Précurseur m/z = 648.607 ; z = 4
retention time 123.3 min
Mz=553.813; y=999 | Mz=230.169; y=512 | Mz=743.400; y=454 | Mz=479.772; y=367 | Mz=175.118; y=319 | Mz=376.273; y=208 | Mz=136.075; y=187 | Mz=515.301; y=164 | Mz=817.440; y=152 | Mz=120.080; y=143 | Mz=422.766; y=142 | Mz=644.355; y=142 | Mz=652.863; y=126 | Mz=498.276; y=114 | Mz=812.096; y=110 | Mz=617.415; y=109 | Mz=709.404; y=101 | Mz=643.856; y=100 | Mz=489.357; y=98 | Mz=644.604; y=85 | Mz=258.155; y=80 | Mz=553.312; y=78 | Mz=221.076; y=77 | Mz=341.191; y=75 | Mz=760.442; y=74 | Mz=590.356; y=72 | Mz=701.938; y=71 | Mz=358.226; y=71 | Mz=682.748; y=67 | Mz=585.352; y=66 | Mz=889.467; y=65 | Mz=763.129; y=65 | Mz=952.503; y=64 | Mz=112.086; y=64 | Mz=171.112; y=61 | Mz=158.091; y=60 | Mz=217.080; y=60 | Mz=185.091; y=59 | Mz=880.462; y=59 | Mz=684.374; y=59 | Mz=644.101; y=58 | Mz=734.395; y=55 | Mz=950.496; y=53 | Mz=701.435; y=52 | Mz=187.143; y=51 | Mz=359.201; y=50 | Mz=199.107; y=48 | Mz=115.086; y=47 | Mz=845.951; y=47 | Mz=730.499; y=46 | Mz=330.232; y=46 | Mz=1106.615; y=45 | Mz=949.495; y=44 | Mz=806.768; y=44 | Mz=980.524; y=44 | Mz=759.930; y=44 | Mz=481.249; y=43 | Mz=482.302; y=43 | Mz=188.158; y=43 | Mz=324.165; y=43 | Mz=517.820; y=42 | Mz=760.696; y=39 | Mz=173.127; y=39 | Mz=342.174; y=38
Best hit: [+229.1629]-QK[+229.1629]EFDPTITDGSLSVPSRR (confidence 99%)
Modified residues: a TMT 6/10/11-plex tag on the N-terminus and a TMT 6/10/11-plex tag on K2
Chemical formula: C107[13C]8H189N29[15N]2O36
Bonds covered: 11 of 18
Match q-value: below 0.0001
Protein match: Non-muscle caldesmon (Cald1, Q62736)
Protein positions: 112-130
Precursor neutral mass: 2590.399 Da
Fragment matches: 175.12 is y1; 515.30 is y4; 258.16 is y4^2; 479.77 is y9^2; 644.36 is y12^2; 743.40 is y14^2; 358.23 is b1; 422.77 is b3^2; 1106.62 is b5; 553.81 is b5^2; 652.86 is b7^2; 709.40 is b8^2; 759.93 is b9^2; 817.44 is b10^2; 845.95 is b11^2; 889.47 is b12^2; 158.09 is y1-17; 498.28 is y4-17; 684.37 is y6-17; 734.40 is y14-18^2; 643.86 is b7-18^2; 880.46 is b12-18^2; 980.52 is b14-18^2; 330.23 is a1; 644.10 is parent-18^4; 171.11 is int. PT-28; 185.09 is int. PS; 199.11 is int. PT; 217.08 is int. TD; 341.19 is int. PSR; 112.09 is imm R-17; 120.08 is imm F; 230.17 is cleaved tag

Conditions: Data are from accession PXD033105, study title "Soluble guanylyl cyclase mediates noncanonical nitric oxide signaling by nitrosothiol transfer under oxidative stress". Species listed for the study: Mus musculus and Rattus norvegicus. Enzymatic digestion was performed using trypsin. Spectra were acquired on Q Exactive HF.